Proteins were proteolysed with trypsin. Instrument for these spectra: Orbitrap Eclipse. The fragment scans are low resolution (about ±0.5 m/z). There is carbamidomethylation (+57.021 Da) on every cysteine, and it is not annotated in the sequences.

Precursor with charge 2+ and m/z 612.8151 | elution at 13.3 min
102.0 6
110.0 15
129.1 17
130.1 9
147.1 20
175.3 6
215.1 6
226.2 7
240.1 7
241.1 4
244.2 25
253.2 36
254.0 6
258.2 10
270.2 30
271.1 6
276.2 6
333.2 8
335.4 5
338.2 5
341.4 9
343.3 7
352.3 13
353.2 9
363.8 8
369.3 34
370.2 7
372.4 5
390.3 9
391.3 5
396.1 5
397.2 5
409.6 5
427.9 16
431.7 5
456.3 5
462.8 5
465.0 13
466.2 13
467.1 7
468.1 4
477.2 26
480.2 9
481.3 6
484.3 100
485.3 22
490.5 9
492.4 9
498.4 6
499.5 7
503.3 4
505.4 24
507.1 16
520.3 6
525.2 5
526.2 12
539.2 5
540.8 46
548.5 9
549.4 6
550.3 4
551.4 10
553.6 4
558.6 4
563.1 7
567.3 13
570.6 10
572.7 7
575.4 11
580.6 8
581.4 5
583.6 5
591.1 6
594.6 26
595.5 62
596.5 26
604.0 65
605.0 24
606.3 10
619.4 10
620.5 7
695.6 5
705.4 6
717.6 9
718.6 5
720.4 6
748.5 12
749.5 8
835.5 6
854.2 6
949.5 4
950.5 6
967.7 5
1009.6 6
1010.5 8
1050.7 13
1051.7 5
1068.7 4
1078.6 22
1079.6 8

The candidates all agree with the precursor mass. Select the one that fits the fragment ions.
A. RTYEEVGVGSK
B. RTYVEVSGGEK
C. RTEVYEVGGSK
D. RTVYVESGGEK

Choice D, RTVYVESGGEK. A count of matched b and y ions gives 11 for A, 16 for B, 8 for C and 18 for D.

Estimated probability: 0.99
Assignments:
a_1 or y_1-H2O	129.1
y_1	147.1
b_2-H2O	240.1
b_2	258.2
y_2	276.2
y_3	333.2
y_4	390.3
y_5	477.2
y_9(2+)	484.3
b_4-NH3	503.3
b_4	520.3
parent-H2O(2+)	604.0
y_6	606.3
b_5	619.4
y_7	705.4
b_6	748.5
b_7	835.5
y_9-NH3	950.5
b_10	1078.6
b_10+i	1079.6